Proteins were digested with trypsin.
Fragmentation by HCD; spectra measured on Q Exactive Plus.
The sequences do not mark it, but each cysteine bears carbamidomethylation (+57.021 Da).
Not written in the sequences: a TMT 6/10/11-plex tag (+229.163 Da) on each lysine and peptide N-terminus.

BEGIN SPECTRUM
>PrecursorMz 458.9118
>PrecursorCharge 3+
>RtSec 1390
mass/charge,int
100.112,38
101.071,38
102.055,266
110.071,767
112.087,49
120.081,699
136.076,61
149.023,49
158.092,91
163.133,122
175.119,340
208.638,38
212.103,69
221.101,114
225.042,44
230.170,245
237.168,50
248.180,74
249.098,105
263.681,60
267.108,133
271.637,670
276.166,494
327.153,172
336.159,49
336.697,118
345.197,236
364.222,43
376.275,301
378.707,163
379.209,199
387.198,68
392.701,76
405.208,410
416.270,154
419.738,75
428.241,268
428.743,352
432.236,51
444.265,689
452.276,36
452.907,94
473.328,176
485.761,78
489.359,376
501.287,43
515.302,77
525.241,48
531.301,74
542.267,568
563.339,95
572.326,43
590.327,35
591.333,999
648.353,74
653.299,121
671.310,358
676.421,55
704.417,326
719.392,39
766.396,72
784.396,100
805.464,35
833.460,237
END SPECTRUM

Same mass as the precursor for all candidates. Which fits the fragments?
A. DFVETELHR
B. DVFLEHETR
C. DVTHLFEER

B. Matched b and y ion counts: 5 for A, 15 for B and 3 for C.

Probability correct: 99%
Assignments: Imm-E = 102.055; Imm-H = 110.071; Imm-R-NH3 = 112.087; Imm-F = 120.081; y1-NH3 = 158.092; y1 = 175.119; tag ion = 230.170; EH-H2O internal = 249.098; EH internal = 267.108; y4^2+ = 271.637; y2 = 276.166; y5-H2O^2+ = 327.153; y5^2+ = 336.159; b1 = 345.197; y3-H2O = 387.198; y6^2+ = 392.701; y3 = 405.208; a2 = 416.270; b2 = 444.265; precursor-H2O^3+ = 452.907; b6^2+ = 485.761; y4-NH3 = 525.241; y4 = 542.267; a3 = 563.339; b3 = 591.333; y5-H2O = 653.299; y5 = 671.310; a4 = 676.421; b4 = 704.417; y6 = 784.396; a5 = 805.464; b5 = 833.460